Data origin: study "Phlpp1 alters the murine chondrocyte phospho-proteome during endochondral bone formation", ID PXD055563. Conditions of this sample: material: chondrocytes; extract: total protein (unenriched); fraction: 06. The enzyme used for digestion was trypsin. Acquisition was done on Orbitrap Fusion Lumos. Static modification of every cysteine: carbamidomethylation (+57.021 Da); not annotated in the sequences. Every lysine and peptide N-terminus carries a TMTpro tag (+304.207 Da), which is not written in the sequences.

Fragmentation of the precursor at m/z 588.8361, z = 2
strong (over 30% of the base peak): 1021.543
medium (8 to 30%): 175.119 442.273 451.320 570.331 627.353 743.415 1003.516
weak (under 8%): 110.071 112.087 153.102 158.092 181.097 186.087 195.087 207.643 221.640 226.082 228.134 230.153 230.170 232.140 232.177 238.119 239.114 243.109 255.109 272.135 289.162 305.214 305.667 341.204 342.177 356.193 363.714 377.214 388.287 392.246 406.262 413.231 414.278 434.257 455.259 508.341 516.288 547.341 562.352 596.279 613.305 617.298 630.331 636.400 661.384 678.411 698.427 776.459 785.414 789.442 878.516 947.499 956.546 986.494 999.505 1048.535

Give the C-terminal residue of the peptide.
Arginine, i.e. R.

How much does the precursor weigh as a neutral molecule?
M = (m/z − 1.00728) × 2 = 1175.658 Da.

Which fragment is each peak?
y_1	175.119
y_6	743.415
b_1	434.257
b_3	661.384
b_4	789.442
tag ion	305.214
y_2-NH3	272.135
b_2	547.341
y_1-NH3	158.092
y_5-NH3	613.305
y_5	630.331
y_2	289.162
y_4	516.288
a_1	406.262
immonium R-NH3	112.087

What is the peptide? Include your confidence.
EINQVNR
Match probability: 99%

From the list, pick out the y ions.
y1, y2, y4, y5 and y6.

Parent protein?
Glycoprotein-N-acetylgalactosamine 3-beta-galactosyltransferase 1 (C1galt1, Q9JJ06), residues 346 to 352.

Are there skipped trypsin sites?
Zero.